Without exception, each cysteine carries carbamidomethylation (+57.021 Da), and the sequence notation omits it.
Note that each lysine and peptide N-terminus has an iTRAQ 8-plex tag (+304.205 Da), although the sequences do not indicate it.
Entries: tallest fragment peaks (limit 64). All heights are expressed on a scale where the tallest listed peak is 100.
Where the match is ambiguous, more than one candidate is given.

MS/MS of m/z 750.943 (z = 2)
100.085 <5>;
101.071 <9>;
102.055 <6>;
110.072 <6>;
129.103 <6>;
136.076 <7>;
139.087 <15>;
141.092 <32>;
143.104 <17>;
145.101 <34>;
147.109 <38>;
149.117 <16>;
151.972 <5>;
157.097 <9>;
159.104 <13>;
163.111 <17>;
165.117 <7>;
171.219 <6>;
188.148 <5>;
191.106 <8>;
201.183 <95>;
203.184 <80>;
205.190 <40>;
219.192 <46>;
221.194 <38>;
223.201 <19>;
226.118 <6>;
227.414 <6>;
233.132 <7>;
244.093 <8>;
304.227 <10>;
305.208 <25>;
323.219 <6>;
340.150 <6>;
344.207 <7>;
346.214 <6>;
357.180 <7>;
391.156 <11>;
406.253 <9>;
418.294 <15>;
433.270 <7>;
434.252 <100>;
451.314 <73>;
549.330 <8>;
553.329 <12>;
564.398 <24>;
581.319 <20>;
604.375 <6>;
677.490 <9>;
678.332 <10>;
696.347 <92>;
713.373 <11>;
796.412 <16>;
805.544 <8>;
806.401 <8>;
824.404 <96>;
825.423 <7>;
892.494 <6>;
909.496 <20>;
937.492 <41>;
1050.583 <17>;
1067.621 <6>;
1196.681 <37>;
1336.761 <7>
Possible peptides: {"EFDQIIK": 0.65, "EFDQLIK": 0.35}
Neutral mass: 1499.871 Da
Explained peaks for the first candidate:
100.085 <5> (?);
101.071 <9> (Q immonium);
102.055 <6> (E immonium);
110.072 <6> (?);
129.103 <6> (?);
136.076 <7> (?);
139.087 <15> (?);
141.092 <32> (?);
143.104 <17> (?);
145.101 <34> (?);
147.109 <38> (?);
149.117 <16> (?);
151.972 <5> (?);
157.097 <9> (?);
159.104 <13> (?);
163.111 <17> (?);
165.117 <7> (?);
171.219 <6> (?);
188.148 <5> (?);
191.106 <8> (?);
201.183 <95> (?);
203.184 <80> (?);
205.190 <40> (?);
219.192 <46> (?);
221.194 <38> (?);
223.201 <19> (?);
226.118 <6> (?);
227.414 <6> (?);
233.132 <7> (?);
244.093 <8> (?);
304.227 <10> (?);
305.208 <25> (?);
323.219 <6> (?);
340.150 <6> (?);
344.207 <7> (?);
346.214 <6> (?);
357.180 <7> (?);
391.156 <11> (internal FDQ);
406.253 <9> (a1);
418.294 <15> (?);
433.270 <7> (?);
434.252 <100> (b1);
451.314 <73> (y1);
549.330 <8> (?);
553.329 <12> (a2);
564.398 <24> (y2);
581.319 <20> (b2);
604.375 <6> (?);
677.490 <9> (y3);
678.332 <10> (b3-H2O);
696.347 <92> (b3);
713.373 <11> (?);
796.412 <16> (a4);
805.544 <8> (y4);
806.401 <8> (b4-H2O);
824.404 <96> (b4);
825.423 <7> (?);
892.494 <6> (?);
909.496 <20> (a5);
937.492 <41> (b5);
1050.583 <17> (b6);
1067.621 <6> (y6);
1196.681 <37> (?);
1336.761 <7> (?)

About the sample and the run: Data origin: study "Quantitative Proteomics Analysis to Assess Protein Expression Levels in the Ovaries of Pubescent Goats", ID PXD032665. Biological source: Capra hircus. Sample details: strain: Anhui white goat; material: ovary; itraq mix: prepubertal and pubertal ovaries. The peptides result from digestion with trypsin. These spectra were measured on Q Exactive HF.